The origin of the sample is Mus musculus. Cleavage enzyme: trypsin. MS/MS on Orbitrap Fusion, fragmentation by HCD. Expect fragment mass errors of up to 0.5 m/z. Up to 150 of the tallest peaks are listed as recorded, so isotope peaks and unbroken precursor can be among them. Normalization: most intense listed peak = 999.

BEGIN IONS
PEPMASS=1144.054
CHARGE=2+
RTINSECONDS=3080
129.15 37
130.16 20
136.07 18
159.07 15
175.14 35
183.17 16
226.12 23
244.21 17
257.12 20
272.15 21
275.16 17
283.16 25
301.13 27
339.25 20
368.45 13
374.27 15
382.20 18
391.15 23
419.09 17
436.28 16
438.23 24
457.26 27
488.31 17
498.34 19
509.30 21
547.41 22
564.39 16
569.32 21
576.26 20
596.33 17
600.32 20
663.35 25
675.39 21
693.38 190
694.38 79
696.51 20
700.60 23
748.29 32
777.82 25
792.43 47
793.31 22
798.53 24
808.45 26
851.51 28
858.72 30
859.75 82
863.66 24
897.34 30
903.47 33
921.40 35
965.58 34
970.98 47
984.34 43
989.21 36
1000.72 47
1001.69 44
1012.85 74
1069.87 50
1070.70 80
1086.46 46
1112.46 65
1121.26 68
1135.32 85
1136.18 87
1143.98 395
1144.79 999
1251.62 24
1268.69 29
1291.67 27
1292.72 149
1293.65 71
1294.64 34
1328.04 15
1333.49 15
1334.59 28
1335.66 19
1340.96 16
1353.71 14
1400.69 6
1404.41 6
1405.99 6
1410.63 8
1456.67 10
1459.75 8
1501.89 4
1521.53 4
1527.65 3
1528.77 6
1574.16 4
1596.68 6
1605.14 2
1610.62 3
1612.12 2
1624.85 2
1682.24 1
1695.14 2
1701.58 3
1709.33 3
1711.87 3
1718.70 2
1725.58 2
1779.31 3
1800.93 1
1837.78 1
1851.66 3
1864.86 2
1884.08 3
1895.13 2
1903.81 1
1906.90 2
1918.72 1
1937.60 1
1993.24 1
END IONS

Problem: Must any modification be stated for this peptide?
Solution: Yes. Present: oxidation on M1.

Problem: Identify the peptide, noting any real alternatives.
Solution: M[Oxidation]DKNASTFEEVVQVPSAYQK
Probability: 0.99
Close rivals: -

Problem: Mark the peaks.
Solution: 129.15 -> y1-H2O, 136.07 -> Imm-Y, 257.12 -> y2-H2O, 275.16 -> y2, 374.27 -> b3-NH3, 391.15 -> b3, 438.23 -> y3, 488.31 -> b4-NH3, 509.30 -> y4, 576.26 -> b5, 596.33 -> y5, 663.35 -> b6, 693.38 -> y6, 694.38 -> y6 M+1, 792.43 -> y7, 793.31 -> y7 M+1, 903.47 -> y8-NH3, 1012.85 -> y18²⁺, 1070.70 -> y19²⁺, 1135.32 -> prec-H2O²⁺, 1251.62 -> b11-NH3, 1268.69 -> b11